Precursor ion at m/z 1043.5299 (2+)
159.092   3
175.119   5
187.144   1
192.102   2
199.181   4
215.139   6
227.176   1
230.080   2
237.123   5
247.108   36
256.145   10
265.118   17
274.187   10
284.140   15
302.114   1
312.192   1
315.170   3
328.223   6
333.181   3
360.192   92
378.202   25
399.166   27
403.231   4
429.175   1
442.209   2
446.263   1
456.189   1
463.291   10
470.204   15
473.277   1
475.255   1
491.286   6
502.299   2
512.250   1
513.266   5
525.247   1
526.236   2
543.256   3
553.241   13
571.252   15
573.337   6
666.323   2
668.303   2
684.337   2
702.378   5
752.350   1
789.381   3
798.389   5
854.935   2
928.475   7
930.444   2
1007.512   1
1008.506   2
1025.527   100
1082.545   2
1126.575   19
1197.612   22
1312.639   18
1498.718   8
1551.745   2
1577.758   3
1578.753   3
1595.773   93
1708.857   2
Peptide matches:
1. YTLLPWDATPPEEAVEVR (high)
Modifications: none | Error: +1.6 ppm | Bond coverage: 15 of 17 | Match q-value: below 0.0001 | From protein: Enoyl-CoA hydratase/isomerase domain-containing protein (LtaPh_3633800, A0A640KUU3) | Residues: 583-600 | Organism: Leishmania tarentolae | Order taken from the database: Y1-T2, P11-E12
Marked peaks: immonium W 159.092 | y1 175.119 | TL-CO internal 187.144 | LL-CO internal 199.181 | TL internal 215.139 | LL internal 227.176 | a2 237.123 | b2-H2O 247.108 | PW-CO internal 256.145 | b2 265.118 | y2 274.187 | PW internal 284.140 | WD internal 302.114 | TLL internal 328.223 | b3-H2O 360.192 | b3 378.202 | PWD internal 399.166 | y3 403.231 | a4 463.291 | PWDA internal 470.204 | b4-H2O 473.277 | b4 491.286 | y4 502.299 | LPWD internal 512.250 | y9++ 513.266 | PWDAT internal 571.252 | y5 573.337 | PWDATP internal 668.303 | y6 702.378 | y14-H2O++ 789.381 | y14++ 798.389 | y15++ 854.935 | y8 928.475 | y9-H2O 1007.512 | y9-NH3 1008.506 | y9 1025.527 | y10 1126.575 | y11 1197.612 | y12 1312.639 | y13 1498.718 | y14-H2O 1577.758 | y14-NH3 1578.753 | y14 1595.773 | y15 1708.857

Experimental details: The study covers Leishmania tarentolae and Trypanosoma cruzi cruzi. Proteolysis: trypsin. Spectra were acquired on Q Exactive.